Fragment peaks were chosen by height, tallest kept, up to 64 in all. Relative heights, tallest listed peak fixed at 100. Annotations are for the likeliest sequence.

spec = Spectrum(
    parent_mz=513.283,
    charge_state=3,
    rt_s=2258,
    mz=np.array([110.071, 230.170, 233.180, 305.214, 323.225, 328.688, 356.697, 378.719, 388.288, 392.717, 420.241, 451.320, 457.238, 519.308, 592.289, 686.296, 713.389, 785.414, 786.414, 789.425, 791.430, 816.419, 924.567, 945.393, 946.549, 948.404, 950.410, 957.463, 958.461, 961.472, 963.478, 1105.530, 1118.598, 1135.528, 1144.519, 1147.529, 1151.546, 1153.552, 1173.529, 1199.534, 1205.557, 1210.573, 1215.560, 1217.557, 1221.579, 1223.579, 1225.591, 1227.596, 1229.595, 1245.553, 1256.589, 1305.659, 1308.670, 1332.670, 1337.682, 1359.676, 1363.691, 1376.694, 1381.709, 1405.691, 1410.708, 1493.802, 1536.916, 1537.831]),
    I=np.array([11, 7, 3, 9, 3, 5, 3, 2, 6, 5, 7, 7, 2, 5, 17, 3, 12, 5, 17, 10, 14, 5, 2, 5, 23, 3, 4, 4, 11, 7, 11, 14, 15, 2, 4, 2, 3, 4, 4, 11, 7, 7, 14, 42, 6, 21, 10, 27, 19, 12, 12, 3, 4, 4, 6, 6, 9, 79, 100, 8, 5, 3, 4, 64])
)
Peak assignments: no assignments
Proposed sequence: unidentified
Neutral mass: 1536.827 Da

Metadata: Organism of origin: Rattus norvegicus. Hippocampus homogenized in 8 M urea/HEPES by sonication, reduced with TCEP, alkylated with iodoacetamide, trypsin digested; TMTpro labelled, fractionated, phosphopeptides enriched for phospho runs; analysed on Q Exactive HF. Conditions of this sample: material: hippocampus; time: young adult (8 weeks old at start); tmt mix: ethanol gavage and water gavage rats; fraction: 18. The protease here was trypsin. Instrument: Q Exactive HF.